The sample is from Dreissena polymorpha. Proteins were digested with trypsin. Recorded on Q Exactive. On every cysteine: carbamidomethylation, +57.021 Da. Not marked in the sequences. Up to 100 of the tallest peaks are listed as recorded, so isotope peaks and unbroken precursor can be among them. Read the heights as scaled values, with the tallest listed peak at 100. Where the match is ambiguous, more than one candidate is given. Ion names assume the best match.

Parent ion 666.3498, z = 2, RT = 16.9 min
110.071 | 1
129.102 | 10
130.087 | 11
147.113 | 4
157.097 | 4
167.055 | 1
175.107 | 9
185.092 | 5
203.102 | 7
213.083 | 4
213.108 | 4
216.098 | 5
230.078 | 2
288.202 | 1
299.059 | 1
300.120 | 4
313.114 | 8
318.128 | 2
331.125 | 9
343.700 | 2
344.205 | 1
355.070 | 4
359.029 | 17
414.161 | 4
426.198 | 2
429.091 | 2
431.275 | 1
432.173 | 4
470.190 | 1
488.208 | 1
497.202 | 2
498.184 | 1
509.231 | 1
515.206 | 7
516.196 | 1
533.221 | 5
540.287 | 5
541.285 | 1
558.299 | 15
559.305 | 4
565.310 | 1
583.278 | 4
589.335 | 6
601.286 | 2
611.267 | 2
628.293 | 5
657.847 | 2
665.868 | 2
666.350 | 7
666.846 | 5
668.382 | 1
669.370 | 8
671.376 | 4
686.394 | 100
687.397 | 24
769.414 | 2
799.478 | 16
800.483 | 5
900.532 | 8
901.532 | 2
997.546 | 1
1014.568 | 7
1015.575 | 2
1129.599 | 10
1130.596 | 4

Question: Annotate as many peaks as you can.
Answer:
129.10	y(1)-H2O
130.09	y(1)-NH3
147.11	y(1)
175.11	a(2)
185.09	b(2)-H2O
203.10	b(2)
216.10	internal-NT
230.08	internal-DN
300.12	b(3)-H2O
313.11	internal-TDN-H2O
318.13	b(3)
331.13	internal-TDN
343.70	y(6)++
344.21	y(6)++ iso1
414.16	b(4)-H2O
431.28	y(3)
432.17	b(4)
515.21	b(5)-H2O
516.20	b(5)-NH3
533.22	b(5)
540.29	internal-PGTQR
589.34	y(5)
628.29	b(6)-H2O
666.35	parent++
666.85	parent++ iso1
668.38	y(6)-H2O
669.37	y(6)-NH3
686.39	y(6)
687.40	y(6) iso1
799.48	y(7)
800.48	y(7) iso1
900.53	y(8)
901.53	y(8) iso1
997.55	y(9)-NH3
1014.57	y(9)
1015.58	y(9) iso1
1129.60	y(10)
1130.60	y(10) iso1

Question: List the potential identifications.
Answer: TTDNTLPGTQRK
Reliability: confident

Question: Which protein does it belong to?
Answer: F-actin cross-linking protein (DPMN_090261, A0A9D4KXE1), residues 300 to 311.

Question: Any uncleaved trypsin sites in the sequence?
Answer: Count: 1. Location: after R11.

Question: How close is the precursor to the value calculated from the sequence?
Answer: Expected m/z 666.3493; deviation +0.7 ppm.